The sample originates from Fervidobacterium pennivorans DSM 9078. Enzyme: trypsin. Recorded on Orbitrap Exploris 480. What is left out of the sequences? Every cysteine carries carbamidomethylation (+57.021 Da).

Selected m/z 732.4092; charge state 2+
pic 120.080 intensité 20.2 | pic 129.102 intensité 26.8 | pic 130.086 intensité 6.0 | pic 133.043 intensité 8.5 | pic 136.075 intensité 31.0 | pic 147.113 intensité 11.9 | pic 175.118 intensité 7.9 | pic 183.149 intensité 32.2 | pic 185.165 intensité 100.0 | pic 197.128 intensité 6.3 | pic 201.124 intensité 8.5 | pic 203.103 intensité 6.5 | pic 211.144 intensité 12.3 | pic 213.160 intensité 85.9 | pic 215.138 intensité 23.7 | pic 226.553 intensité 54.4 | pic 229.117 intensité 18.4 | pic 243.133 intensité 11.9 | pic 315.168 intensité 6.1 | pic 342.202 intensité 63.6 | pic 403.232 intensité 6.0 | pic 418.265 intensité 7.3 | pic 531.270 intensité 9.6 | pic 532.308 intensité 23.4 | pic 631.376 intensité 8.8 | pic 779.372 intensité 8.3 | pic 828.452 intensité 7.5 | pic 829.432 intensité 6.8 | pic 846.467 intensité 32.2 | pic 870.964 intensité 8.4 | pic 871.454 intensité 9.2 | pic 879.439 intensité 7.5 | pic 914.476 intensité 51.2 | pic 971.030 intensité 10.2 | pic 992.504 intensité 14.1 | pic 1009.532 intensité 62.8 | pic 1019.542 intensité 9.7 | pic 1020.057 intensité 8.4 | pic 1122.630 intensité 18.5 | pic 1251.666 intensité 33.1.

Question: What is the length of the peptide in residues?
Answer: It contains 13 residues.

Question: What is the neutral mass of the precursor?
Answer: Subtract 1.00728 from the m/z and multiply the result by 2: 1462.804 Da.

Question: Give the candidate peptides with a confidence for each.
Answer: IVEIYNTVNSALK
ID confidence: very strong, 99%

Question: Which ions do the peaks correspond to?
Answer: 129.102 = y1-H2O, 130.086 = y1-NH3, 136.075 = immonium Y, 147.113 = y1, 185.165 = a2, 201.124 = int(TV), 213.160 = b2, 215.138 = int(EI-CO), 229.117 = int(VE), 243.133 = int(EI), 315.168 = int(NTV), 342.202 = b3, 418.265 = y4, 532.308 = y5, 631.376 = y6, 828.452 = y8-H2O, 846.467 = y8, 992.504 = y9-NH3, 1009.532 = y9, 1251.666 = y11

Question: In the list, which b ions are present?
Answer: b2 and b3.

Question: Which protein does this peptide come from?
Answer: Uncharacterized protein (Ferpe_0443, H9UAP0), residues 709 to 721.